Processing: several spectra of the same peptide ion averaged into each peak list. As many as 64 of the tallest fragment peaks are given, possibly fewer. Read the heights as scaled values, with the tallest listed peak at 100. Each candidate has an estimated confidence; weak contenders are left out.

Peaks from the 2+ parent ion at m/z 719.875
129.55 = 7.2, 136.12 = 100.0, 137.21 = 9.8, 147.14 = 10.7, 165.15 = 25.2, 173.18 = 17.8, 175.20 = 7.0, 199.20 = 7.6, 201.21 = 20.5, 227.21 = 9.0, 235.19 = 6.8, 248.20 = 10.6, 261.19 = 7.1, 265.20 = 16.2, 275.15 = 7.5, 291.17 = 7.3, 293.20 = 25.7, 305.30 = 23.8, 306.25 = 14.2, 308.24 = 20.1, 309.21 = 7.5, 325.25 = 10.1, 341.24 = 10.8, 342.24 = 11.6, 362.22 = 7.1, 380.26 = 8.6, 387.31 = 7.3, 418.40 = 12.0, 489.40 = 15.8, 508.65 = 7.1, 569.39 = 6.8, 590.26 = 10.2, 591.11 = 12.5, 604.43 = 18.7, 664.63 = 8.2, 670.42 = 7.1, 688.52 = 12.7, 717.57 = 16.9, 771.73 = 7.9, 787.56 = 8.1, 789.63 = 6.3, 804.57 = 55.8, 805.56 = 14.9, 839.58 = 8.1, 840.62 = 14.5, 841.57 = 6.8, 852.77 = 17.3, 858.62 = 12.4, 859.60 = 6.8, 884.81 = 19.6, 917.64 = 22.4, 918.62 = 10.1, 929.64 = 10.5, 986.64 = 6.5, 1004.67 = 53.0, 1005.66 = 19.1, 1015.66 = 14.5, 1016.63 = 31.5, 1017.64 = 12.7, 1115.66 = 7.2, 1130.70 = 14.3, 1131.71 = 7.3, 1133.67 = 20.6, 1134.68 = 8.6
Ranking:
#1 AAYESLSIDAIGTK - 0.99
PTMs: none
Intensity explained: 46%
Residues the ladder does not order: A1-Y3
Assigned peaks: Y immonium 136.12, y1 147.14, y2 248.20, y3 305.30, b3 306.25, y4 418.40, y5 489.40, y6 604.43, y7 717.57, y8-NH3 787.56, y8 804.57, y8+i 805.56, y9 917.64, y9+i 918.62, y10-H2O 986.64, y10 1004.67, y10+i 1005.66, y11-H2O 1115.66, y11 1133.67

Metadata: The sample originates from Zea mays. Acquired with HCD fragmentation. Fragment masses are of low resolution, good to about 0.5 m/z.